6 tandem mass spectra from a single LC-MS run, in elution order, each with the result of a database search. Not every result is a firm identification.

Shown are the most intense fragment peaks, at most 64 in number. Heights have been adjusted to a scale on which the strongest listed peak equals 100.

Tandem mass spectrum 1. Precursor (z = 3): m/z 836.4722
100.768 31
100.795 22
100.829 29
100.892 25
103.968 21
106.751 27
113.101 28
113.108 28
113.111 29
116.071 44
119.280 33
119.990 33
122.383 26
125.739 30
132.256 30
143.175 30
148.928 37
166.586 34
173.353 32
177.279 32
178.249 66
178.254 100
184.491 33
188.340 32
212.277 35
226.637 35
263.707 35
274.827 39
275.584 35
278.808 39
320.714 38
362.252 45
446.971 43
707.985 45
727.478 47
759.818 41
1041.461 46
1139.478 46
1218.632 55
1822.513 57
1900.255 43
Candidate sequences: no peptide assigned
Neutral mass: 2506.395 Da

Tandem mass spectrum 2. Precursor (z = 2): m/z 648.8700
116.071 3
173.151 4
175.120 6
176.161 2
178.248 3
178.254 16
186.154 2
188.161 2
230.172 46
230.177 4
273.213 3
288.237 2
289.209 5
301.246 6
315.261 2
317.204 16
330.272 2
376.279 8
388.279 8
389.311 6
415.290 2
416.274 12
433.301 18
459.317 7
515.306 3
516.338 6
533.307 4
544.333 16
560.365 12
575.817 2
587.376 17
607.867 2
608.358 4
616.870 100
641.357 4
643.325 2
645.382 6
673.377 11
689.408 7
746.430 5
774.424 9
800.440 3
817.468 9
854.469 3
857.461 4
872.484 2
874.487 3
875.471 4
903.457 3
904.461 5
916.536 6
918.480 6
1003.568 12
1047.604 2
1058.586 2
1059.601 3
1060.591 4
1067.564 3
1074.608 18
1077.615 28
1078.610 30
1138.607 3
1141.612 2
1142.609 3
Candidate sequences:
* (tmt)-SVQETM(ox)K(tmt) (strong, 85%)
* anything else (very weak, 15%)
Calculated monoisotopic mass: 1295.7161 Da; Protein: FMN-binding domain protein (Dhaf_0025, B8FXY9); Neutral mass: 1295.725 Da
Ions assigned: y1 376.279 | b1 317.204 | b2 416.274 | b3 544.333 | b4 673.377 | b5 774.424 | y2-CH4SO 459.317 | y3-CH4SO 560.365 | y4-CH4SO 689.408 | y5-CH4SO 817.468 | y6-CH4SO 916.536 | b6-CH4SO 857.461 | b6-H2O 903.457 | a1 289.209 | a2 388.279 | a3 516.338 | a4 645.382 | a5 746.430 | precursor-CH4SO^2+ 616.870 | cleaved tag 230.172

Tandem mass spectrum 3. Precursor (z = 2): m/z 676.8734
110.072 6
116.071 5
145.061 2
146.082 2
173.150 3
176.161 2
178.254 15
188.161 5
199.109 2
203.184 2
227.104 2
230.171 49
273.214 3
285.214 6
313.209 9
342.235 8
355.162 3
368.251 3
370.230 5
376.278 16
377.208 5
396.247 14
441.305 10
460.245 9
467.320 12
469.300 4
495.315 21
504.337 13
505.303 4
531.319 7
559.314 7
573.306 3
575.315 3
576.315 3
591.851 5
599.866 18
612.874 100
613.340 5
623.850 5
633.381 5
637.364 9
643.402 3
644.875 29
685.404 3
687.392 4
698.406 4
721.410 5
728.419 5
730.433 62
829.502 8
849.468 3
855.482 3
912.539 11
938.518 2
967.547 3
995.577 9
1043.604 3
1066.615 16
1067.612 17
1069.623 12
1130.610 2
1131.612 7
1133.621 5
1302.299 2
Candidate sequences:
* (tmt)-M(ox)M(ox)VPEQK(tmt) (strong, 95%)
Calculated monoisotopic mass: 1351.7245 Da; Protein: Xylose isomerase-like TIM barrel domain-containing protein (DSY2870, Q24TI3); Neutral mass: 1351.732 Da
Ions assigned: y1 376.278 | y2 504.337 | y3 633.381 | y4 730.433 | y5 829.502 | b1 377.208 | y6-CH4SO 912.539 | b2-CH4SO 460.245 | b3-CH4SO 559.314 | precursor-CH4SO^2+ 644.875 | cleaved tag 230.171

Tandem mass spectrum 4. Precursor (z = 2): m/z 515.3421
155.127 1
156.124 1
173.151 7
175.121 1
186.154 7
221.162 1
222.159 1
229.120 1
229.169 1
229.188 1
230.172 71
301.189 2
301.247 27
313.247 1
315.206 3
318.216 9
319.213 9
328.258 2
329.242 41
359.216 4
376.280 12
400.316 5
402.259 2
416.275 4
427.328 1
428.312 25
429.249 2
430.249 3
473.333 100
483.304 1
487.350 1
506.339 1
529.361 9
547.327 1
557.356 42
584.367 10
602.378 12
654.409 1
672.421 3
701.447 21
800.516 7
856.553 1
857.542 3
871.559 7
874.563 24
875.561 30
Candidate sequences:
* (tmt)-VVTGIRR (weak, 40%)
* anything else (weak, 60%)
Neutral mass: 1028.670 Da
Ions assigned: y1 175.121 | y5 602.378 | y6 701.447 | b1 329.242 | b2 428.312 | b3 529.361 | y5-H2O 584.367 | a1 301.247 | a2 400.316 | precursor-H2O^2+ 506.339 | cleaved tag 230.172

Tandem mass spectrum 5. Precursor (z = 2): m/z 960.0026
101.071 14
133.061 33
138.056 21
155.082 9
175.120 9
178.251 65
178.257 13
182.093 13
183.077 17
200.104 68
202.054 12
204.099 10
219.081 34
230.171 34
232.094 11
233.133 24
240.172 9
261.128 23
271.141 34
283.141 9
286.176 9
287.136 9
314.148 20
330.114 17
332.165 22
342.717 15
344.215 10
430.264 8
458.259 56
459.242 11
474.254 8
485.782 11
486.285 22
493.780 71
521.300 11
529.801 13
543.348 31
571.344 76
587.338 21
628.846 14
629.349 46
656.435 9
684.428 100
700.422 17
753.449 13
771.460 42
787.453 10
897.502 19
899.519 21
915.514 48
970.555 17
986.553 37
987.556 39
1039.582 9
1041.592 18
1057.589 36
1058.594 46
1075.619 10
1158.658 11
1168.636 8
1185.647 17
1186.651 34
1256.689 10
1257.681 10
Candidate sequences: not identified
Neutral mass: 1917.991 Da

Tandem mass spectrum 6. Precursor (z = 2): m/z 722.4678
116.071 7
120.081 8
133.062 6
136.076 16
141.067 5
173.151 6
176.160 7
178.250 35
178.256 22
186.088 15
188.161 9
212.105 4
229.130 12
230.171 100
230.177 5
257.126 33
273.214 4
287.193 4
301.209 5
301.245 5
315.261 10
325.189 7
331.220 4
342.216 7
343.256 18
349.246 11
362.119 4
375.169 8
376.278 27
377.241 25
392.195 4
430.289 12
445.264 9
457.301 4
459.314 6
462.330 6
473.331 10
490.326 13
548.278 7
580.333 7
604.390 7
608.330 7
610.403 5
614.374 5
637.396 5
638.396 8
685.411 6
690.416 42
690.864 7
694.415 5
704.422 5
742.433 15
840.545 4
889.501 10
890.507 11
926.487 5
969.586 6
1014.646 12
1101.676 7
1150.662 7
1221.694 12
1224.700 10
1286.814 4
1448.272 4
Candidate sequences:
* (tmt)-LSPSLIEVK(tmt) (strong, 85%)
* anything else (very weak, 15%)
Calculated monoisotopic mass: 1442.9114 Da; Protein: Uncharacterized protein (Dhaf_4010, B8FT04); Neutral mass: 1442.921 Da
Ions assigned: y1 376.278 | y3 604.390 | y7 1014.646 | y8 1101.676 | b1 343.256 | b2 430.289 | b4 614.374 | b6 840.545 | b7 969.586 | a1 315.261 | cleaved tag 230.171

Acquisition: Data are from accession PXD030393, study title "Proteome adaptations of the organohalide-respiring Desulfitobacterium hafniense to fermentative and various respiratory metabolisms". The sample was prepared from Desulfitobacterium hafniense DCB-2. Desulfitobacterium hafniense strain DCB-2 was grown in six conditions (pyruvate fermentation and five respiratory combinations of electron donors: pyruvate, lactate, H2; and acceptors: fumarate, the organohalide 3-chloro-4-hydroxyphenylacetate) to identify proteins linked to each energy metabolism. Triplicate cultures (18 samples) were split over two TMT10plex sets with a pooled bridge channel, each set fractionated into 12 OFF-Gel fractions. Conditions of this sample: strain: DCB-2; material: cells; extract: OFF-Gel peptide fraction; fraction: 07. The digestion used trypsin. The instrument was Orbitrap Fusion Lumos, and the fragmentation method was HCD.